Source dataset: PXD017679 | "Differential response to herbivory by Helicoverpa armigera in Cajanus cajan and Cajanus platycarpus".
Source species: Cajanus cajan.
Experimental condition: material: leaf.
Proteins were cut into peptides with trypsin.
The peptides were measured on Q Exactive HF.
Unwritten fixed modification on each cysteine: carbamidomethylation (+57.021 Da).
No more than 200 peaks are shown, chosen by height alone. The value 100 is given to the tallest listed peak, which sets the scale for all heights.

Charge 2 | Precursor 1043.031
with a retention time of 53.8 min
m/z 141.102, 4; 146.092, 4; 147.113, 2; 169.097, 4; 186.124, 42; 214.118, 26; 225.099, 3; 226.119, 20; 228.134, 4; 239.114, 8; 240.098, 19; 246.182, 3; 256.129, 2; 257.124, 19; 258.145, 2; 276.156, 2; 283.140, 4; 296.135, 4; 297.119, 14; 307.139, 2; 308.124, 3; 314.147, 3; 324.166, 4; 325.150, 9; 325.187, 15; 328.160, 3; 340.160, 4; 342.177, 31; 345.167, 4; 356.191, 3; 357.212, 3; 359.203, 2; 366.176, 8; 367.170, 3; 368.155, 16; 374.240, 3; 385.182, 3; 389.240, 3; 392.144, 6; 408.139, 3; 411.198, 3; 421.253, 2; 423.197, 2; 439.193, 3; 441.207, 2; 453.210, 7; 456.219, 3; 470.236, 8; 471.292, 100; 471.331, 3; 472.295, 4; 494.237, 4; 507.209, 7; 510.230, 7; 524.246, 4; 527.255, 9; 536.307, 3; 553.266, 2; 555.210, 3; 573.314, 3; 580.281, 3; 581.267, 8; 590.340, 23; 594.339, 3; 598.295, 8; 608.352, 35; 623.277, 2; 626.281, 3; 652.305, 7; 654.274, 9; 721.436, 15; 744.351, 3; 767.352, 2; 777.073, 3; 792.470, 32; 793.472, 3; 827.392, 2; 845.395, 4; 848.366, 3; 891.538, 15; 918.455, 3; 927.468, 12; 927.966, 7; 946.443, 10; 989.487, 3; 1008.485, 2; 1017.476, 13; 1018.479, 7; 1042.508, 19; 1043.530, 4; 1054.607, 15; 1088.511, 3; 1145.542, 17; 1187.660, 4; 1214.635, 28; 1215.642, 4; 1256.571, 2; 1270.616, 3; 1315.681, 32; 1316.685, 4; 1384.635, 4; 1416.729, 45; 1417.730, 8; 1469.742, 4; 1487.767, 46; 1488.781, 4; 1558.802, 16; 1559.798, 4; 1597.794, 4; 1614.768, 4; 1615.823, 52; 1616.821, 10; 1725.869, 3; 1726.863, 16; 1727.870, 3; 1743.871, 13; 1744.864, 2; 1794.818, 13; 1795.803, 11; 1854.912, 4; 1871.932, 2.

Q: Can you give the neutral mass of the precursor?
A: From (m/z − 1.00728) × 2 we get 2084.047 Da.

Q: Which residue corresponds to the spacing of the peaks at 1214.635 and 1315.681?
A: A gap of 101.046 fits threonine (T), residue mass 101.048.

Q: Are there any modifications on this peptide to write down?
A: None.

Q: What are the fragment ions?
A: 147.113 y1 +K, 246.182 y2 +V, 374.240 y3 +Q, 471.292 y4 +P, 608.352 y5 +H, 721.436 y6 +L, 792.470 y7 +A, 891.538 y8 +V, 1054.607 y9 +Y, 1214.635 y10 +C, 1315.681 y11 +T, 1416.729 y12 +T, 1487.767 y13 +A, 1558.802 y14 +A, 1615.823 y15 +G, 1743.871 y16 +Q, 1871.932 y17 +Q, 214.118 b2 +NV, 342.177 b3 +Q, 470.236 b4 +Q, 527.255 b5 +G, 598.295 b6 +A, 1614.768 b15, 357.212 y3-NH3, 1725.869 y16-H2O, 1726.863 y16-NH3, 1854.912 y17-NH3, 927.468 y17-H2O 2+, 324.166 b3-H2O, 325.150 b3-NH3, 453.210 b4-NH3, 510.230 b5-NH3, 580.281 b6-H2O, 581.267 b6-NH3, 652.305 b7-NH3, 186.124 a2, 226.119 int(PQ), 228.134 int(VQ), 257.124 int(QQ), 314.147 int(QQG), 325.187 int(PQV), 328.160 int(QGAA), 356.191 int(VQQ), 385.182 int(QQGA), 421.253 int(VALH), 472.295 y4 13C, 793.472 y7 13C, 927.966 y17-H2O 2+ 13C, 1215.642 y10 13C, 1316.685 y11 13C, 1417.730 y12 13C, 1488.781 y13 13C, 1559.798 y14 13C, 1616.821 y15 13C, 1727.870 y16-NH3 13C, 1744.864 y16 13C

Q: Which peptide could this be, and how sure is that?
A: NVQQGAATTCYVALHPQVK
Estimated confidence: very strong

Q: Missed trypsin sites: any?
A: No missed cleavages.

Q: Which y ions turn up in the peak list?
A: y1, y2, y3, y4, y5, y6, y7, y8, y9, y10, y11, y12, y13, y14, y15, y16 and y17.

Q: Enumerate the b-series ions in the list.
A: b2, b3, b4, b5, b6 and b15.